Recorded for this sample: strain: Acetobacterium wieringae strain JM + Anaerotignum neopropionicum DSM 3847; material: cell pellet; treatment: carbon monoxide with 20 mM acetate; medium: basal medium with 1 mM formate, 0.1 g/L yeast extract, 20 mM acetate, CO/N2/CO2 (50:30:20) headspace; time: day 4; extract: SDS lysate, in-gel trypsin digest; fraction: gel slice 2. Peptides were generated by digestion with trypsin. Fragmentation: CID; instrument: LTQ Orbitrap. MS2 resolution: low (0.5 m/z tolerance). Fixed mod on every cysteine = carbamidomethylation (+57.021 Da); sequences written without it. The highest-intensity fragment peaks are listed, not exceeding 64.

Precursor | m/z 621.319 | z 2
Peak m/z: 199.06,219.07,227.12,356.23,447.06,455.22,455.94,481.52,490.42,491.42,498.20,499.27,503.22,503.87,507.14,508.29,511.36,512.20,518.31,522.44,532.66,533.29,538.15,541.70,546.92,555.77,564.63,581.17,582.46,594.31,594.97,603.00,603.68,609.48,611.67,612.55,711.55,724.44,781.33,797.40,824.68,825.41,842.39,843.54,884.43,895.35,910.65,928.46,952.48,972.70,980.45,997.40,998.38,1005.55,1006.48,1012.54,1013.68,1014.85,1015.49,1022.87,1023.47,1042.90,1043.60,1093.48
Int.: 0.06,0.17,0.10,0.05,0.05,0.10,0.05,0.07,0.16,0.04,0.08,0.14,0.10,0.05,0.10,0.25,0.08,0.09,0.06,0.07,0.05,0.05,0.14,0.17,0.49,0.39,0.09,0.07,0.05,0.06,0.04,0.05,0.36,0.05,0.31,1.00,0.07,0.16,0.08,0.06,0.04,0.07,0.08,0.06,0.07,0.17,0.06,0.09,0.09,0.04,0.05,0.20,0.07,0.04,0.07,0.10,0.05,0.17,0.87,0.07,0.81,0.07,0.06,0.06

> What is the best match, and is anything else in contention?
1) LISCHLGNGASL (99%)

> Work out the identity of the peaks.
p-H2O²⁺ = 612.55, y(10) = 1015.49, b(10) = 1023.47, b(11)-H2O²⁺ = 546.92, b(11)²⁺ or y(11)-H2O²⁺ = 555.77, y(10)²⁺ = 508.29, y(10)-H2O = 997.40, y(2) = 219.07, b(8) = 895.35, b(6) = 724.44, y(10)-H2O²⁺ = 499.27, b(2) = 227.12, b(10)²⁺ = 512.20, b(9) = 952.48, y(11)²⁺ = 564.63, y(9) = 928.46, b(7) = 781.33, b(10)-NH3 = 1006.48, b(11)-NH3 = 1093.48, y(6) = 518.31, b(10)-H2O = 1005.55

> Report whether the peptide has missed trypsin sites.
None present.

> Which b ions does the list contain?
b2, b6, b7, b8, b9 and b10.

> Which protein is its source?
Acetate kinase (ackA, A0ABY6HA57, Acetobacterium wieringae), residues 204 to 215.

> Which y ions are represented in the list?
y2, y6, y9, y10 and y11.